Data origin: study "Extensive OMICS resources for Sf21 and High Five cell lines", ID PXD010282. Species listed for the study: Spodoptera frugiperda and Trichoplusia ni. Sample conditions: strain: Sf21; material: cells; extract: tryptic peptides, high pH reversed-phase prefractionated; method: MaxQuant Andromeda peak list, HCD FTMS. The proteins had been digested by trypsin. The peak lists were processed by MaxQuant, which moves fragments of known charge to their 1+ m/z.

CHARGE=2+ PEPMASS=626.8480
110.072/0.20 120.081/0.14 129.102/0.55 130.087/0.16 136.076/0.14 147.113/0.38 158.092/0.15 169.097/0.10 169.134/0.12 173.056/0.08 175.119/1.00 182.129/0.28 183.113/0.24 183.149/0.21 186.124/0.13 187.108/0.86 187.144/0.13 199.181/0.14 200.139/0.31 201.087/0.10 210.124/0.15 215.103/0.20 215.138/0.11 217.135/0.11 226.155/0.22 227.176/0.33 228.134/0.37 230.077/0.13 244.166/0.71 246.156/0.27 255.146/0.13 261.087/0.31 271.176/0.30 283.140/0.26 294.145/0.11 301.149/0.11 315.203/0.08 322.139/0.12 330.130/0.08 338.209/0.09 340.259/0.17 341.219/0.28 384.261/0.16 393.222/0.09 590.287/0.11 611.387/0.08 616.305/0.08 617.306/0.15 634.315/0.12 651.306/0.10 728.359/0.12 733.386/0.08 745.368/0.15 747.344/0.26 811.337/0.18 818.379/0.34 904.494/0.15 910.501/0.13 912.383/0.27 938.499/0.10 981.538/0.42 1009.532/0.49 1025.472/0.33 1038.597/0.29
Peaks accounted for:
- y1-H2O, 129.102
- y1-NH3, 130.087
- y1, 147.113
- a2, 187.108
- b2, 215.103
- y2-H2O, 226.155
- y2, 244.166
- y3, 315.203
- b3, 330.130
- b6, 728.359
- a8, 910.501
- b8, 938.499
- a9, 981.538
- b9, 1009.532
- y9, 1038.597
Peptide: DVDELRPLAPK (firm, 99%)
Modifications: none
Elemental formula: C55H93N15O18
Calculated mass: 1251.6823 Da
Precursor mass error: -0.7 ppm
Share of listed intensity explained: 34%
Bond coverage: 6 of 10
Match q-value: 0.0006